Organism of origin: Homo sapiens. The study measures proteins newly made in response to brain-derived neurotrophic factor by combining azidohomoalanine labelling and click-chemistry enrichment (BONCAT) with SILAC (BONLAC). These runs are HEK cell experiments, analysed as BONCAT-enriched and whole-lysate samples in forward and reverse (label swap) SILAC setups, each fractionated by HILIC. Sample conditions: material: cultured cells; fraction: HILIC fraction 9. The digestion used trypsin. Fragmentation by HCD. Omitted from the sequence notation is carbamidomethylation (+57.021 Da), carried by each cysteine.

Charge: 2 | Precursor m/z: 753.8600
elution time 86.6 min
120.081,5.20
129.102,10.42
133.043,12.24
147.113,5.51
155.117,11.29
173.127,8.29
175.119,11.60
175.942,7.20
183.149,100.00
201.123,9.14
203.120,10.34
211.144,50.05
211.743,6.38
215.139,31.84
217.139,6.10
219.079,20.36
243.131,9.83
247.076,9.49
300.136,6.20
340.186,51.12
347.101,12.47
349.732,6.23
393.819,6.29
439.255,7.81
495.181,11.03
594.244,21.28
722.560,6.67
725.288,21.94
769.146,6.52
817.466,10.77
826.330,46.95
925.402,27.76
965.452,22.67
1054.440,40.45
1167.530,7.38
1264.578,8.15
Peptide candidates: {"ELPIEVTMVCCR": "99%"}
PTMs: only the fixed ones; Monoisotopic mass: 1505.7040 Da; Error: +0.9 ppm; Explained intensity: 74%; Cleavages seen: 9 of 11; Protein: Multiple PDZ domain protein (MPDZ, O75970); Location: 621-632; Organism: Homo sapiens
Matched peaks: y1 (175.119), y3 (495.181), y4 (594.244), y5 (725.288), y6 (826.330), y7 (925.402), y8 (1054.440), y9 (1167.530), y10 (1264.578), b2 (243.131), b3 (340.186), a2 (215.139), internal-VT-CO (173.127), internal-LP-CO (183.149), internal-VT (201.123), internal-LP (211.144), internal-PIEV (439.255), imm. C(cam) (133.043)